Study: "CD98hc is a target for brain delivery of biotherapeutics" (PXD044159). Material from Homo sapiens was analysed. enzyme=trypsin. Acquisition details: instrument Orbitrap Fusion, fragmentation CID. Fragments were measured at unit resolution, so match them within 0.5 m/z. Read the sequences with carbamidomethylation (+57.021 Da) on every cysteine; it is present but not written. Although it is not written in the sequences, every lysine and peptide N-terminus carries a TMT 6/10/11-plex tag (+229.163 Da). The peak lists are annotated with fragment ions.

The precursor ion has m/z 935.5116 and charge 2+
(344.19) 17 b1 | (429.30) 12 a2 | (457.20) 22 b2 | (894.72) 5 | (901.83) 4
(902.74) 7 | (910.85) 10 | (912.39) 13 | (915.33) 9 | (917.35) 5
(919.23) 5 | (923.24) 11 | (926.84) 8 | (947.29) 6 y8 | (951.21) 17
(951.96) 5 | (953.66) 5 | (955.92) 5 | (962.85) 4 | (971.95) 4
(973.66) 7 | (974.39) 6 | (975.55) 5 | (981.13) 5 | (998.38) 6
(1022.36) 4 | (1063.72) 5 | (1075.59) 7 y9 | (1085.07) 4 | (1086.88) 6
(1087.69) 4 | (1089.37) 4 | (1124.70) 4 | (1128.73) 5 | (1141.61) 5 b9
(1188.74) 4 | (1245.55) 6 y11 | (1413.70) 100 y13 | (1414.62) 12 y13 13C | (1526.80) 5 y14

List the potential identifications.
NIPAGLQSMNQALQR
Probability correct: 99%

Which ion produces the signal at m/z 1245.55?
mz=1245.55; ion=y11; description=the last 11 residues (GLQSMNQALQR), charge 1+